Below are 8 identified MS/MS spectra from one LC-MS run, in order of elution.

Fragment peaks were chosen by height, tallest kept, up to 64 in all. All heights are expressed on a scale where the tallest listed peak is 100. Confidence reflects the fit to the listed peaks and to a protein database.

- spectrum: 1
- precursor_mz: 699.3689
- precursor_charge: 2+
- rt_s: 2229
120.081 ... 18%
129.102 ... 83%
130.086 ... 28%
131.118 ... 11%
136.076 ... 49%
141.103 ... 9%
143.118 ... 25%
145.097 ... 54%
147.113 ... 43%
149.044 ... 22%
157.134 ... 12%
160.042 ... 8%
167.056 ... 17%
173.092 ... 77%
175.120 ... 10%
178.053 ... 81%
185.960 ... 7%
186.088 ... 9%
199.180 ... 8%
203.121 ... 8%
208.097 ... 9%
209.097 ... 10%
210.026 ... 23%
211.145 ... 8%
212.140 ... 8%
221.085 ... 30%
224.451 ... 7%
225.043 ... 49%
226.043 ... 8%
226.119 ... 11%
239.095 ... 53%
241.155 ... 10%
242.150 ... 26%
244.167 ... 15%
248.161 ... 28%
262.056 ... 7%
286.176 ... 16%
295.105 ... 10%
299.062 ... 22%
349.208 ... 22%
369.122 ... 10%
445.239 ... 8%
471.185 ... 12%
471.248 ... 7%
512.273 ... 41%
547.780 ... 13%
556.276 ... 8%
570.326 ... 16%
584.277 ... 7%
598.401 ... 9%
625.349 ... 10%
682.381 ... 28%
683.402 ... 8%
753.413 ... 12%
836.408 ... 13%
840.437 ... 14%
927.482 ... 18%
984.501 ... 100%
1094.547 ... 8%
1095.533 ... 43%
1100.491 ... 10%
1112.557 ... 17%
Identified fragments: y1 (147.113), y2 (248.161), y3 (349.208), y4 (512.273), y5 (625.349), y6 (682.381), y7 (753.413), y8 (840.437), y9 (927.482), y10 (984.501), y11 (1112.557), b2 (173.092), b3 (286.176), y1-H2O (129.102), y1-NH3 (130.086), y11-H2O (1094.547), y11-NH3 (1095.533), y11-H2O 2+ (547.780), a2 (145.097), internal QG (186.088), internal IQ (242.150), immonium Y (136.076)
Candidate: TAIQGSSAGIYTTK
Estimated confidence: very high
Molecular formula: C60H100N16O22 | Calculated monoisotopic mass: 1396.7198 Da | Order taken from the database: T1-A2

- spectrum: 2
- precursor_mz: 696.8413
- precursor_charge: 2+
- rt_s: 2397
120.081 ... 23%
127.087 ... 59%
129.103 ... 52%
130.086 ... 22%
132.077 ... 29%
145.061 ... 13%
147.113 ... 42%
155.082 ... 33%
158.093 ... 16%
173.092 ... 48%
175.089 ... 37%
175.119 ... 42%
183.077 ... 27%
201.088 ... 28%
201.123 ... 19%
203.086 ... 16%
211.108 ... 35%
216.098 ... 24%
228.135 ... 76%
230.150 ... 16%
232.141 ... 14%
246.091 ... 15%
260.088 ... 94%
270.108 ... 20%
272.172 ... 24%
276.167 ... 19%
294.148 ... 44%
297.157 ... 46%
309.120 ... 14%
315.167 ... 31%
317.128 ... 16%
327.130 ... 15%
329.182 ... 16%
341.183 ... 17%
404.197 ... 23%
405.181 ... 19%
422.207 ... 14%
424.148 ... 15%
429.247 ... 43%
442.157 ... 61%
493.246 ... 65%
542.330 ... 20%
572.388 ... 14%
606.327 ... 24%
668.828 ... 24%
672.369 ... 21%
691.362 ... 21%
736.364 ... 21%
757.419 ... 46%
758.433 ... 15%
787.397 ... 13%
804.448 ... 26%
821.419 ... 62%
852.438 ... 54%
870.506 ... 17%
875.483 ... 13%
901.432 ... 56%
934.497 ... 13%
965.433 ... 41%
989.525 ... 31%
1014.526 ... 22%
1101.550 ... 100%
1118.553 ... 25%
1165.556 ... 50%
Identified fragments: y1 (175.119), y2 (276.167), y6 (736.364), y8 (965.433), y10 (1165.556), b2 (228.135), b3 (315.167), y1-NH3 (158.093), y6-CH4SO (672.369), y7-CH4SO (787.397), y9-CH4SO (1014.526), y10-CH4SO (1101.550), b2-NH3 (211.108), b3-H2O (297.157)
Candidate: VQSINDAM[+15.9949]EITR
Estimated confidence: very high
Molecular formula: C56H97N17O22S | Calculated monoisotopic mass: 1391.6715 Da | Order taken from the database: V1-Q2, N5-D6, A7-I10

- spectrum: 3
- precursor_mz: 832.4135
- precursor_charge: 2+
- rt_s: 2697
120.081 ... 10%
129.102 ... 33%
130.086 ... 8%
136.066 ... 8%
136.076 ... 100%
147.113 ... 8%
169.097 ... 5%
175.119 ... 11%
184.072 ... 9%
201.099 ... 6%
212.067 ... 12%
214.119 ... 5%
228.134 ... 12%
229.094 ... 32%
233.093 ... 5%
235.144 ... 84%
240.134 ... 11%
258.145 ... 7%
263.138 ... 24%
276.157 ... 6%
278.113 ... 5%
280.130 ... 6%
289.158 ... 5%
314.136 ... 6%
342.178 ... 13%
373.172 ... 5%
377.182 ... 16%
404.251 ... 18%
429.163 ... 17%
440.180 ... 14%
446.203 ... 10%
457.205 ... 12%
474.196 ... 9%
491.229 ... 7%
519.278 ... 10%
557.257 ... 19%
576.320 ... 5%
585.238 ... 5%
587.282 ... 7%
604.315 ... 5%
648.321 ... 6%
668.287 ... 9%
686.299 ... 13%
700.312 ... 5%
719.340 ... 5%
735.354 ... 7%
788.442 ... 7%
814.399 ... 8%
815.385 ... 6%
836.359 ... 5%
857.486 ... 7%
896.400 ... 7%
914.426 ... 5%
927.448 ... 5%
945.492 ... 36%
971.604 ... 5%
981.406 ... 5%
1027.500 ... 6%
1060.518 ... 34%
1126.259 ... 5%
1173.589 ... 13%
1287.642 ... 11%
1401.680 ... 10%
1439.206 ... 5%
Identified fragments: y1 (147.113), y2 (276.157), y3 (404.251), y4 (519.278), y5 (648.321), y6 (735.354), y8 (945.492), y9 (1060.518), y10 (1173.589), y11 (1287.642), y12 (1401.680), b2 (263.138), b3 (377.182), b4 (491.229), b5 (604.315), b6 (719.340), y1-H2O (129.102), y1-NH3 (130.086), y2-H2O (258.145), b4-NH3 (474.196), b5-NH3 (587.282), b7-H2O (814.399), b7-NH3 (815.385), a2 (235.144), a5 (576.320), internal NN-CO (201.099), internal VN (214.119), internal NL (228.134), internal NN (229.094), internal PSE (314.136), internal NNL (342.178), internal EDK (373.172), internal PSED (429.163), internal NNLD (457.205), internal PSEDK (557.257), internal PSEDKE (686.299), immonium Y (136.076)
Candidate: YVNNLDLPSEDKEK
Estimated confidence: very high
Molecular formula: C72H114N18O27 | Calculated monoisotopic mass: 1662.8101 Da | Order taken from the database: Y1-V2, L7-P8

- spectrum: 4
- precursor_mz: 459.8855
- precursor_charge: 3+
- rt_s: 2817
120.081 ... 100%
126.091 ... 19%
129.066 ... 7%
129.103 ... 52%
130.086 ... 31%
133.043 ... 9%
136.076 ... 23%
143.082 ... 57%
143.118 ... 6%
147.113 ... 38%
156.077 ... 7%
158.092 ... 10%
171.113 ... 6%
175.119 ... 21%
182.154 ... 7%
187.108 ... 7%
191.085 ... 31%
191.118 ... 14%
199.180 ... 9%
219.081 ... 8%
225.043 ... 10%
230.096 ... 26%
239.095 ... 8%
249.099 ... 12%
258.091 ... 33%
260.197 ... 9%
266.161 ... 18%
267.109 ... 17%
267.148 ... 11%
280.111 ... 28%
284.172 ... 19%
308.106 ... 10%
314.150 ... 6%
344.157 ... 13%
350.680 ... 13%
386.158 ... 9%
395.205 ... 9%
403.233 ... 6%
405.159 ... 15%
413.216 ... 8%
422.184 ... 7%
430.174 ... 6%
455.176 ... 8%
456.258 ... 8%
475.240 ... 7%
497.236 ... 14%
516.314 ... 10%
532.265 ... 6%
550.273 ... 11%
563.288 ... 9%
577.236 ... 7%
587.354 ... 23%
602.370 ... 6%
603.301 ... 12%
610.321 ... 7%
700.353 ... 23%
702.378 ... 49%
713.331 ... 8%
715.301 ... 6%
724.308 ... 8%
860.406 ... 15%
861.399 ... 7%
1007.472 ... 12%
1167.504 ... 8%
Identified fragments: y1 (147.113), y2 (284.172), y3 (413.216), y4 (550.273), y5 (713.331), y6 (860.406), y7 (1007.472), y8 (1167.504), y1-H2O (129.103), y1-NH3 (130.086), y2-H2O (266.161), y2-NH3 (267.148), y3-H2O (395.205), y4-H2O (532.265), internal PC[+57.0215]F (405.159), internal YHE (430.174), internal C[+57.0215]FF (455.176), immonium F (120.081), immonium C(cam) (133.043), immonium Y (136.076)
Candidate: IPC[+57.0215]FFYHEHK
Estimated confidence: very high
Molecular formula: C66H88N16O15S | Calculated monoisotopic mass: 1376.6336 Da | Order taken from the database: I1-P2

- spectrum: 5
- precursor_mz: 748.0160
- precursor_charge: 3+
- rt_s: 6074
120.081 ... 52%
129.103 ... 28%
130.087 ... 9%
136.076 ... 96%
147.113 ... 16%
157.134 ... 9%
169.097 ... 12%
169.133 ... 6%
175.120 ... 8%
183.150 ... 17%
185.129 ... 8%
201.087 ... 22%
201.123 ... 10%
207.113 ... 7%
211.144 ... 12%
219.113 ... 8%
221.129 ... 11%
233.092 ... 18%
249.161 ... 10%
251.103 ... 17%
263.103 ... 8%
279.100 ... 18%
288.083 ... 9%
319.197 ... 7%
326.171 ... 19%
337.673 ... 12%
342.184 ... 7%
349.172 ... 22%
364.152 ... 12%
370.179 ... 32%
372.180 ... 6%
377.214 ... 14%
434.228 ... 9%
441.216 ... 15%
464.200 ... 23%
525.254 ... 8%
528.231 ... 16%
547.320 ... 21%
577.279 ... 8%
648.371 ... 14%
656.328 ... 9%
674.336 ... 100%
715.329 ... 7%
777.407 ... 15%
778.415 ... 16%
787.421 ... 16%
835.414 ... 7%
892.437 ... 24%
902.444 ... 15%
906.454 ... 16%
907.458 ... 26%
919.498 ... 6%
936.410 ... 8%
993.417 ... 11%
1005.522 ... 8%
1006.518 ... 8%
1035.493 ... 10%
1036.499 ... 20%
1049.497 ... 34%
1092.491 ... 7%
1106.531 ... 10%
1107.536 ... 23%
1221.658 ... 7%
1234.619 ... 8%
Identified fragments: y1 (147.113), y3 (349.172), y4 (464.200), y5 (577.279), y6 (674.336), y6 2+ (337.673), y7 (787.421), y8 (902.444), y9 2+ (525.254), b2 (279.100), b9 (993.417), b10 (1092.491), y1-H2O (129.103), y1-NH3 (130.087), y6-H2O (656.328), a2 (251.103), internal LP-CO (183.150), internal VT (201.123), internal LP (211.144), internal FD (263.103), internal DGD (288.083), internal DLP (326.171), internal TFD (364.152), internal PIDSD (528.231), immonium F (120.081), immonium Y (136.076)
Candidate: YDGDDLKADVTFDLPIDSDK
Estimated confidence: very high
Molecular formula: C98H148N22O38 | Calculated monoisotopic mass: 2241.0325 Da | Order taken from the database: Y1-D2, G3-D9, S18-D19

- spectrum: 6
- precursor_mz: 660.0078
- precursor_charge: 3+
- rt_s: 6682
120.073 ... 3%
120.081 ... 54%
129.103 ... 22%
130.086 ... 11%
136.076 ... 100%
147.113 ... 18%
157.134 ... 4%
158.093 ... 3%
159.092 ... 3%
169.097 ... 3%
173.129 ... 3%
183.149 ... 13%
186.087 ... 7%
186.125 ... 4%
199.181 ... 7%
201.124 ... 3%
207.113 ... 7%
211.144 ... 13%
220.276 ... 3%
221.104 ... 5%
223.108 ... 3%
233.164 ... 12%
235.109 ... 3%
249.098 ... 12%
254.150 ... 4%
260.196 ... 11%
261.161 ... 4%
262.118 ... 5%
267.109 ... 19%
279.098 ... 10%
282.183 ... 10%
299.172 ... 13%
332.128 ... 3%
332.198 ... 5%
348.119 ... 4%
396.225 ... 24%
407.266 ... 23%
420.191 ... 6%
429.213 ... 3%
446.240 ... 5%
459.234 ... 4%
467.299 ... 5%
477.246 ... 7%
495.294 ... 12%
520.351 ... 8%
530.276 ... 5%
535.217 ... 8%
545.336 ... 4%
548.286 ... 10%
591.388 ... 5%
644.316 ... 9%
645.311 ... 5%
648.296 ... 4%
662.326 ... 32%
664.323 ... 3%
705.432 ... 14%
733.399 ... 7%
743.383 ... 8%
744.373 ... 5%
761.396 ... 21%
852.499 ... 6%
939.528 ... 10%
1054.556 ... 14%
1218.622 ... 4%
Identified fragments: y1 (147.113), y2 (260.196), y3 (407.266), y4 (520.351), y5 (591.388), y6 (705.432), y7 (852.499), y8 (939.528), y9 (1054.556), b2 (267.109), b4 (477.246), b5 (548.286), b6 (662.326), b7 (761.396), y1-H2O (129.103), y1-NH3 (130.086), b2-H2O (249.098), b4-H2O (459.234), b5-H2O (530.276), b6-H2O (644.316), b7-H2O (743.383), b7-NH3 (744.373), a7 (733.399), internal AN-CO (158.093), internal PL-CO (183.149), internal AN (186.087), internal SF-CO (207.113), internal PL (211.144), internal IF-CO (233.164), internal SF (235.109), internal IF (261.161), internal FN (262.118), internal YD (279.098), internal PLA (282.183), internal LAN (299.172), internal AIF (332.198), internal PLAN (396.225), internal SFNA (420.191), internal FNAI (446.240), internal PLANV (495.294), immonium F (120.081), immonium Y (136.076)
Candidate: EHPLANVYDSFNAIFIK
Estimated confidence: very high
Molecular formula: C93H136N22O26 | Calculated monoisotopic mass: 1976.9996 Da | Order taken from the database: E1-H2, P3-L4

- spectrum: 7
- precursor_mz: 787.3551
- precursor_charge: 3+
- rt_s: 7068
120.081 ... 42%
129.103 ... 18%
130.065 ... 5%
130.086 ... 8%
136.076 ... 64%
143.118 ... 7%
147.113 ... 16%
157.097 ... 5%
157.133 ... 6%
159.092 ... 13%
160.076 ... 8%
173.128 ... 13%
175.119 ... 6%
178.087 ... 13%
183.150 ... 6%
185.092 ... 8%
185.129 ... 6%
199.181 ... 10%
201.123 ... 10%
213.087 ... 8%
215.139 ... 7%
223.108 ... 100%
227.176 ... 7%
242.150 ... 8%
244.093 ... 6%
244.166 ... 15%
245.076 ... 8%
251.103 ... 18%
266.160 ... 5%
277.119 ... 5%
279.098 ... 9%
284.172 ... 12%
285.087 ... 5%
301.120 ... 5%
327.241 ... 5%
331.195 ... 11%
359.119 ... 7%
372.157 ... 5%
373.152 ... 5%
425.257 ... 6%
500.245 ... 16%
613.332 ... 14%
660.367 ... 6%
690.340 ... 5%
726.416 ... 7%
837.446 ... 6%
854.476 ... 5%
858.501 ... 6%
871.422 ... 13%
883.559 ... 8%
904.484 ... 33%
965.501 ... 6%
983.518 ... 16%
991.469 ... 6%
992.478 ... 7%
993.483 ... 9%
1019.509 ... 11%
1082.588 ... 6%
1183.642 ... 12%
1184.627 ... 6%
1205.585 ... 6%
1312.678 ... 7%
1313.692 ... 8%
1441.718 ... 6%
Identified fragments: y1 (147.113), y2 (284.172), y4 (500.245), y5 (613.332), y6 (726.416), y7 (854.476), y8 (983.518), y9 (1082.588), y10 (1183.642), y11 (1312.678), y12 (1441.718), b2 (251.103), y1-H2O (129.103), y1-NH3 (130.086), y2-H2O (266.160), y7-NH3 (837.446), y8-H2O (965.501), a2 (223.108), internal TV-CO (173.128), internal IL-CO (199.181), internal TV (201.123), internal IL (227.176), internal QI (242.150), internal EN (244.093), internal DE (245.076), internal FE (277.119), internal YD (279.098), internal DEN (359.119), immonium F (120.081), immonium Y (136.076), y11 M+1 (1313.692)
Candidate: SYYDENFEETVEQILSEHK
Estimated confidence: very high
Molecular formula: C104H150N24O39 | Calculated monoisotopic mass: 2359.0492 Da | Order taken from the database: S1-Y2, Y3-F7, S16-E17

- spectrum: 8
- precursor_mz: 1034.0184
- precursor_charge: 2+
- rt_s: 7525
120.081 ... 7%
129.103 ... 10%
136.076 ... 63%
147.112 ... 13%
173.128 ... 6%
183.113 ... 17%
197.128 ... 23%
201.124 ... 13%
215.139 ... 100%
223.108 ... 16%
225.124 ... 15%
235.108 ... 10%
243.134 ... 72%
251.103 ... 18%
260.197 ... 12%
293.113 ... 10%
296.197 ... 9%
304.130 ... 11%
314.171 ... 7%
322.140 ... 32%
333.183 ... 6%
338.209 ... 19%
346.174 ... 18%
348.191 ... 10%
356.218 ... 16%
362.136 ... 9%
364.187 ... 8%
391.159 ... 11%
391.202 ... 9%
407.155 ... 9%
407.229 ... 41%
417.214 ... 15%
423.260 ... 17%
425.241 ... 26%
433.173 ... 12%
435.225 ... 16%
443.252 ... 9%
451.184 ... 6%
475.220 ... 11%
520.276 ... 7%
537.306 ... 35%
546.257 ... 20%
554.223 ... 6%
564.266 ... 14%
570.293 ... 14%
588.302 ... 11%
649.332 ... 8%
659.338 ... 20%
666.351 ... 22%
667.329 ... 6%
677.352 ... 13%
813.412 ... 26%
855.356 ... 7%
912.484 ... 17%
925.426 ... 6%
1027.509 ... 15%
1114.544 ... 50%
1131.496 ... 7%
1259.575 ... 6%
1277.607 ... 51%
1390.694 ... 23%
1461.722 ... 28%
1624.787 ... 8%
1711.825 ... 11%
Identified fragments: y1 (147.112), y2 (260.197), y3 (423.260), y4 (537.306), y5 (666.351), y6 (813.412), y7 (912.484), y8 (1027.509), y9 (1114.544), y10 (1277.607), y11 (1390.694), y12 (1461.722), y13 (1624.787), y14 (1711.825), b2 (243.134), b3 (356.218), b4 (443.252), b6 (677.352), y1-H2O (129.103), y4-NH3 (520.276), b2-H2O (225.124), b3-H2O (338.209), b4-H2O (425.241), b5-H2O (588.302), b6-H2O (659.338), a2 (215.139), internal LS-CO (173.128), internal LS-H2O (183.113), internal LS (201.124), internal SY-CO (223.108), internal YA (235.108), internal SY (251.103), internal SYA-H2O (304.130), internal SYA (322.140), internal LSY-H2O (346.174), internal YAL (348.191), internal LSY (364.187), internal FEN (391.159), internal ENY (407.155), internal LSYA (435.225), internal FENY (554.223), immonium F (120.081), immonium Y (136.076)
Candidate: EILSYALYSDVFENYLK
Estimated confidence: very high
Molecular formula: C98H143N19O30 | Calculated monoisotopic mass: 2066.0248 Da | Order taken from the database: E1-I2

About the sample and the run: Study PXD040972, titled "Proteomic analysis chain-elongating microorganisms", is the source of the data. Conditions of this sample: organism: Clostridium kluyveri-dominated enrichment culture; material: cell pellet; medium: mineral medium. The protease used was trypsin. Acquisition: HCD on Q Exactive.